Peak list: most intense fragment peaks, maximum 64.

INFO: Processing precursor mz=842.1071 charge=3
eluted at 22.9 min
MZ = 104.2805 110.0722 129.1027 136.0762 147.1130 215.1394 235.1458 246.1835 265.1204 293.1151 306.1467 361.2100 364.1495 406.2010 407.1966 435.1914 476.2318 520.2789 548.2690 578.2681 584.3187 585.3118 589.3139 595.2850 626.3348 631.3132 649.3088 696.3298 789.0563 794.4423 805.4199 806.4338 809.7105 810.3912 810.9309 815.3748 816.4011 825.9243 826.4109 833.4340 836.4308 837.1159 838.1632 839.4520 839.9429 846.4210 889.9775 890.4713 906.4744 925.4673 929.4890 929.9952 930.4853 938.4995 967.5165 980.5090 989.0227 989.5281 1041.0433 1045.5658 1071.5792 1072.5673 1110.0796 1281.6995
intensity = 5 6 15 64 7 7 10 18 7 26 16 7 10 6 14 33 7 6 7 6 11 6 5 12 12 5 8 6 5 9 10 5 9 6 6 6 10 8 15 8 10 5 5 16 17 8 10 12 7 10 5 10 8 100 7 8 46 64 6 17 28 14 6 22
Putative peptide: AAYEITPTGPNQPIPKGEAIDDVK
Probability: 99%
Runners-up: -
PTMs: none
Precursor error: +5.5 ppm
Matched intensity: 77%
Protein: CO-methylating acetyl-CoA synthase (DEACI_1304, A0A8S0WGF2)
Order not shown by the fragments: A1-Y3, P10-Q12, P13-I14, P15-K16, G17-A19
Identified fragments: 129.1027 is y1-H2O; 136.0762 is Imm-Y; 147.1130 is y1; 215.1394 is int(IT); 246.1835 is y2; 265.1204 is int(YE-CO); 293.1151 is int(YE); 306.1467 is b3; 361.2100 is y3; 364.1495 is int(AYE); 406.2010 is int(YEI); 407.1966 is a4; 435.1914 is b4; 476.2318 is y4; 520.2789 is a5; 548.2690 is b5; 584.3187 is y11-NH3++; 589.3139 is y5; 595.2850 is int(PTGPNQ); 631.3132 is b6-H2O; 649.3088 is b6; 810.9309 is y15++; 836.4308 is prec-NH3+++; 839.4520 is y16++; 839.9429 is b16++; 846.4210 is y8; 889.9775 is y17++; 890.4713 is y17++ isotope; 929.4890 is y18-H2O++; 929.9952 is y18-NH3++; 938.4995 is y18++; 980.5090 is y19-NH3++; 989.0227 is y19++; 989.5281 is y19++ isotope; 1045.5658 is y20++; 1071.5792 is y10; 1110.0796 is y21++; 1281.6995 is y12

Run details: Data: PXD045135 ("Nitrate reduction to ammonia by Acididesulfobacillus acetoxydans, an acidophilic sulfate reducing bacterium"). The sample was sourced from Acididesulfobacillus acetoxydans. Conditions of this sample: strain: DSM 29876; material: cells; medium: anoxic basal medium with glycerol and yeast extract; time: mid-exponential phase; treatment: sulfate as electron acceptor (20 mM sulfate). Digest: trypsin. Note that the data were acquired on Orbitrap Exploris 480 with HCD fragmentation.